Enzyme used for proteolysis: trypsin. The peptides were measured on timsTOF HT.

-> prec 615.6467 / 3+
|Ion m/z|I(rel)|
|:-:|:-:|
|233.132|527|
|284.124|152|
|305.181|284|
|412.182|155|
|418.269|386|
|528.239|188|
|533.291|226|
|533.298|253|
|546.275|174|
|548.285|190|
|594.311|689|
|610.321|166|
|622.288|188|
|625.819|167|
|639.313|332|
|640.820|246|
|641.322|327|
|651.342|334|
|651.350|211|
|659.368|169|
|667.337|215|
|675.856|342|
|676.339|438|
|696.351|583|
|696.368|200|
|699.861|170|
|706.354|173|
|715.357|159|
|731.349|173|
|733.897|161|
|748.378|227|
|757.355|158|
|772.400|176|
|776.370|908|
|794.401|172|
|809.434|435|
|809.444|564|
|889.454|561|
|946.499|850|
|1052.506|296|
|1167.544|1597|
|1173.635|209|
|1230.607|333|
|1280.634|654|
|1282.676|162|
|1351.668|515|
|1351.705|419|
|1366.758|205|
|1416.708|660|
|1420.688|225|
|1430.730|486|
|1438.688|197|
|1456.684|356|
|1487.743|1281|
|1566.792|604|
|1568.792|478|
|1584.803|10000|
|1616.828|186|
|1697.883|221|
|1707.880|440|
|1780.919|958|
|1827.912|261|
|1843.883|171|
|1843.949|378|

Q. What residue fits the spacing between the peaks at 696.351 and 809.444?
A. Taking the difference yields 113.093, in agreement with leucine or isoleucine (L/I), residue mass 113.084.

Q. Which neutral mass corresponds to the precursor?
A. It is 1843.918 Da, since (m/z − 1.00728) × 3 gives that value.

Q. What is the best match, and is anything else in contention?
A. {"M(ox)LPGEQNLHIYDLASK": "near certain"}

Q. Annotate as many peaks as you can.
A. 233.132 -> a2, 284.124 -> int. PGE, 305.181 -> y3, 412.182 -> int. PGEQ, 418.269 -> y4, 533.291 -> y5, 594.311 -> precursor-CH4SO 3+, 639.313 -> int. PGEQNL, 651.342 -> y11 2+, 696.351 -> y6, 809.444 -> y7, 946.499 -> y8, 1173.635 -> y10, 1430.730 -> y12, 1487.743 -> y13, 1566.792 -> y14-H2O, 1584.803 -> y14, 1697.883 -> y15

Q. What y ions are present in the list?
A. y3, y4, y5, y6, y7, y8, y10, y11, y12, y13, y14 and y15.

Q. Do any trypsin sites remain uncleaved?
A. None.